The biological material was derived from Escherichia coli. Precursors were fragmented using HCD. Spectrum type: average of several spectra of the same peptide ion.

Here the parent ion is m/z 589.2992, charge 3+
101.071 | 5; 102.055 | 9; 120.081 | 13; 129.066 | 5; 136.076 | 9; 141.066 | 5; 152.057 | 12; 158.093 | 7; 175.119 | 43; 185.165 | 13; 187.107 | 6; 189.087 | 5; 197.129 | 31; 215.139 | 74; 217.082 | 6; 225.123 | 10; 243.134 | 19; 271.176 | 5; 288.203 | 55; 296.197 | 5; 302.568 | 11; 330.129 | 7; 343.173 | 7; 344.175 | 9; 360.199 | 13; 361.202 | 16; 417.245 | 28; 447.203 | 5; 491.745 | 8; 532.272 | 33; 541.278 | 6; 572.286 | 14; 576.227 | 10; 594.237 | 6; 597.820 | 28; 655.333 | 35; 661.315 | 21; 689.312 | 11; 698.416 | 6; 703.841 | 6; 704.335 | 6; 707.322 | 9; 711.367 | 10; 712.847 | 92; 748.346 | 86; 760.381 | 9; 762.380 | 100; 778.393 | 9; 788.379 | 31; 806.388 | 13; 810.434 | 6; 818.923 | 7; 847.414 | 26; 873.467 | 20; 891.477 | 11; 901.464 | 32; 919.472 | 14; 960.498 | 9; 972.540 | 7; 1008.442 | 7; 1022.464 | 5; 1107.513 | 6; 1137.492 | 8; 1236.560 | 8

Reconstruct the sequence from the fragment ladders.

The precursor m/z of 589.2992 at charge 3+ translates to a neutral mass of 1764.876 Da.

Take water plus a proton (19.018) as the start and read the y series from the C-terminus:
y1 175.119: +156.101 = R
y2 288.203: +113.084 = L/I
y3 417.245: +129.042 = E
y4 532.272: +115.027 = D
y5 661.315: +129.043 = E
y6 748.346: +87.031 = S
y7 847.414: +99.068 = V
y8 960.498: +113.084 = L/I
Whole peptide (MH+) minus the last y ion: 805.39 = an unresolved gap

b ions in order from the N-terminus, measured from a proton (1.007):
b2 243.134: +242.127 = a mass that would fit E + L/I, or K + N
b(n) 594.237: +351.103 = an unresolved gap
b(n) 707.322: +113.085 = L/I
b(n) 806.388: +99.066 = V
b(n) 919.472: +113.084 = L/I

From these steps alone: [gap 242.127][gap 351.103]LVLVSEDELR. Mass does not tell L from I, so L stands for either.

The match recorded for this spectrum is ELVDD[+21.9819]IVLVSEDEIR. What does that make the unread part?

242.127 = EL (calculated 242.127)
351.103 = VDD[+21.9819] (calculated 351.104)
Its calculated mass is 1764.876 Da, and the precursor gives 1764.876.

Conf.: 99%
Ion assignments: 175.119 (y1); 288.203 (y2); 417.245 (y3); 532.272 (y4); 661.315 (y5); 748.346 (y6); 847.414 (y7); 960.498 (y8); 655.333 (y11++); 712.847 (y12++); 762.380 (y13++); 818.923 (y14++); 243.134 (b2); 594.237 (b5); 707.322 (b6); 806.388 (b7); 919.472 (b8); 158.093 (y1-NH3); 271.176 (y2-NH3); 703.841 (y12-H2O++); 704.335 (y12-NH3++); 225.123 (b2-H2O); 576.227 (b5-H2O); 689.312 (b6-H2O); 788.379 (b7-H2O); 901.464 (b8-H2O); 102.055 (a1); 215.139 (a2); 778.393 (a7); 891.477 (a8); 187.107 (int(VS)); 189.087 (int(SE-CO)); 217.082 (int(SE))